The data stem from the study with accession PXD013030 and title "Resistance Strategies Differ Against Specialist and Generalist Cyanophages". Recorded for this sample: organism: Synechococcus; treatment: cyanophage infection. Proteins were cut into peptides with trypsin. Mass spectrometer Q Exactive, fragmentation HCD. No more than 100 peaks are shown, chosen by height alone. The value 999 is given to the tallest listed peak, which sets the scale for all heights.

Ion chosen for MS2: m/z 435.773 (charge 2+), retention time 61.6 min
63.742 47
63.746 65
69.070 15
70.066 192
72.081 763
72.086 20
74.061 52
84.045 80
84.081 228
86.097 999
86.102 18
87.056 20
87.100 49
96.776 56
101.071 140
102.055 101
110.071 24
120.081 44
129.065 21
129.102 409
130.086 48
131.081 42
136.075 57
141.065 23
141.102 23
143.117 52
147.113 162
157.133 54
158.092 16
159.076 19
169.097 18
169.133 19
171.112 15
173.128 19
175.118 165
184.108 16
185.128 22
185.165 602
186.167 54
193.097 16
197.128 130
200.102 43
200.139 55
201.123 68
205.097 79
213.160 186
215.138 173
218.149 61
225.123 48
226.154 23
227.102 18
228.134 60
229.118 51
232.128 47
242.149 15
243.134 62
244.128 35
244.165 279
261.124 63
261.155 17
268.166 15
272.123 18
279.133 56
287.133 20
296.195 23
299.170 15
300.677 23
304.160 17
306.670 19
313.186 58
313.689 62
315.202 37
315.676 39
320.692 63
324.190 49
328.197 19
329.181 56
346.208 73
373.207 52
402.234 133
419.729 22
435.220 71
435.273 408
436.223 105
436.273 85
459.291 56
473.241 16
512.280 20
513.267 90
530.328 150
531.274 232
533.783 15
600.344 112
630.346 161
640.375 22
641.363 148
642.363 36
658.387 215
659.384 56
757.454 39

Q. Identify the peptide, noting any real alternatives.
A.
#1 IVQAIQAK | high, 99%

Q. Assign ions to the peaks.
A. imm V (72.081) | imm Q-NH3 (84.045) | imm K-NH3 (84.081) | imm L/I (86.097) | imm L/I isotope (87.100) | imm Q (101.071) | y1-H2O (129.102) | y1-NH3 (130.086) | y1 (147.113) | internal AI-CO (157.133) | internal AI (185.128) | a2 (185.165) | a2 isotope (186.167) | internal QA (200.102) | y2-H2O (200.139) | y2-NH3 (201.123) | b2 (213.160) | y2 (218.149) | internal VQ (228.134) | internal IQ (242.149) | internal VQA (299.170) | internal QAI (313.186) | b3-NH3 (324.190) | y3-H2O (328.197) | y3-NH3 (329.181) | y3 (346.208) | y4 (459.291) | y5 (530.328) | y6-NH3 (641.363) | y6-NH3 isotope (642.363) | y6 (658.387) | y7 (757.454)